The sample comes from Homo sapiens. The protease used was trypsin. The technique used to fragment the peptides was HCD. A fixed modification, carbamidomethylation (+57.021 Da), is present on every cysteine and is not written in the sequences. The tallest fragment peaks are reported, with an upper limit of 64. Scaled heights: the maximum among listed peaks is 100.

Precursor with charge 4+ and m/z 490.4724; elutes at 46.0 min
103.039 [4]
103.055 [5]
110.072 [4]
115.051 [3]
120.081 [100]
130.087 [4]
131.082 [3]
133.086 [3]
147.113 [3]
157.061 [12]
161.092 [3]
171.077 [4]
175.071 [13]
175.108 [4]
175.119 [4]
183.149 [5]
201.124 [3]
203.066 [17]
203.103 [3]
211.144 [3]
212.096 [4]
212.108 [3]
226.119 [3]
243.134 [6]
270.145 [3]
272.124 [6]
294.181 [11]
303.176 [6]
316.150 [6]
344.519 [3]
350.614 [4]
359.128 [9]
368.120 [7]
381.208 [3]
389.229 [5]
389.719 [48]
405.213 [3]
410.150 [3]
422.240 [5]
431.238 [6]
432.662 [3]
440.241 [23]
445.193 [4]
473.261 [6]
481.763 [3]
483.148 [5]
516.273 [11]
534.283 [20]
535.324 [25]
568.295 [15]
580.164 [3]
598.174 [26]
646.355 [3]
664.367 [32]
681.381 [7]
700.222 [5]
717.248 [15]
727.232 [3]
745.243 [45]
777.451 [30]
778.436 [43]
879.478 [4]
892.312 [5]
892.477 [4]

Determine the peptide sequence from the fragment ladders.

The precursor's neutral mass is 1957.860 Da, given m/z 490.4724 and charge 4+.

With water plus a proton (19.018) as the starting point, the y ladder from the C-terminus reads:
y1 175.119: +156.101 = R
y2 303.176: +128.057 = Q
y3 440.241: +137.065 = H
y4 568.295: +128.054 = Q
y5 681.381: +113.086 = L/I
y6 778.436: +97.055 = P
y7 879.478: +101.042 = T
Last y -> MH+ (whole peptide): 1079.39 = residues not identified by this step

b-ion series, N-terminus onward, starting at 1.007 (a proton):
b? 368.120: +367.113 = residues not identified by this step
b? 483.148: +115.028 = D
b? 598.174: +115.026 = D
b? 745.243: +147.069 = F
b? 892.312: +147.069 = F

From b 892.312, y 879.478 and the neutral mass: 188.09 = a gap that could be S + T

Partial sequence: <gap 367.113>DDFF<gap 188.09>TPLQHQR. Each L may be isoleucine.

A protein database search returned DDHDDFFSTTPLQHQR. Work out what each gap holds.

DDH weighs 367.113, for the gap of 367.113.
ST weighs 188.080, for the gap of 188.09.
Its calculated mass is 1957.855 Da, and the precursor gives 1957.860.

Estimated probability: 99%
Fragment assignments: [(110.07, "Imm-H"), (120.08, "Imm-F"), (175.11, "internal TT-CO"), (175.12, "y1"), (183.15, "internal PL-CO"), (203.07, "a2"), (203.10, "internal TT"), (211.14, "internal PL"), (212.11, "y3-NH3^2+"), (303.18, "y2"), (368.12, "b3"), (381.21, "y6-NH3^2+"), (389.72, "y6^2+"), (431.24, "y7-H2O^2+"), (440.24, "y3"), (481.76, "y8-H2O^2+"), (483.15, "b4"), (534.28, "y9^2+"), (568.30, "y4"), (580.16, "b5-H2O"), (598.17, "b5"), (681.38, "y5"), (717.25, "a6"), (727.23, "b6-H2O"), (745.24, "b6"), (778.44, "y6"), (879.48, "y7"), (892.31, "b7")]